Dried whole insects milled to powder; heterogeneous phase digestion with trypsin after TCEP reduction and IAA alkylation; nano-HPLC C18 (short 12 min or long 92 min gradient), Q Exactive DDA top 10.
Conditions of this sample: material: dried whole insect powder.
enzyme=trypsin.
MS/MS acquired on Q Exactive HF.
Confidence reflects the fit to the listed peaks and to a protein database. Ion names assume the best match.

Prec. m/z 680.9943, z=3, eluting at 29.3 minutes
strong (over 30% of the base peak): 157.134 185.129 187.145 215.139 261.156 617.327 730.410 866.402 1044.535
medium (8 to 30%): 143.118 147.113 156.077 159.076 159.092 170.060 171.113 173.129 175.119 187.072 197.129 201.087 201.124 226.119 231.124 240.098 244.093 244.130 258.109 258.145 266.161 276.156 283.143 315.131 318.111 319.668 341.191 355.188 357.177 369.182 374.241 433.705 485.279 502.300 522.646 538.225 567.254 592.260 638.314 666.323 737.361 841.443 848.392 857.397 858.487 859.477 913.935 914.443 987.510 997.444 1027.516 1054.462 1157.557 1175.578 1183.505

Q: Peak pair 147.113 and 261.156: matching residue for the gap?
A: A difference of 114.043 is observed; it matches asparagine (N), residue mass 114.043.

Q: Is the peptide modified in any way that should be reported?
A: Yes, the peptide has deamidation on N3.

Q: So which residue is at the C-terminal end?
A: Lysine (K).

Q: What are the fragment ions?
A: 147.113 y1+, 261.156 y2+, 374.241 y3+, 502.300 y4+, 617.327 y5+, 730.410 y6+, 987.510 y8+, 1044.535 y9+, 1175.578 y10+, 266.161 b2+, 567.254 b5+, 666.323 b6+, 737.361 b7+, 369.182 b7++, 866.402 b8+, 433.705 b8++, 997.444 b9+, 1054.462 b10+, 1183.505 b11+, 592.260 b11++, 244.130 y2-NH3+, 841.443 y7-NH3+, 1027.516 y9-NH3+, 1157.557 y10-H2O+, 240.098 b4-NH3++, 848.392 b8-H2O+, 143.118 AV-CO internal, 159.076 DA-CO internal, 171.113 AV internal, 187.072 DA internal, 201.087 AE internal, 244.093 DQ internal, 258.109 EQ internal, 315.131 GEQ internal, 318.111 EMG internal, 357.177 QID internal

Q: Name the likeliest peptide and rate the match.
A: KHN(deam)DAVAEMGEQIDQLNK, 95%

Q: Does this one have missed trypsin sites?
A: n = 1; after K1.

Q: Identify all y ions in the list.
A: y1, y2, y3, y4, y5, y6, y8, y9 and y10.

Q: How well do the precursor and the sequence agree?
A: Theoretical m/z = 680.9933, thus error = +1.4 ppm.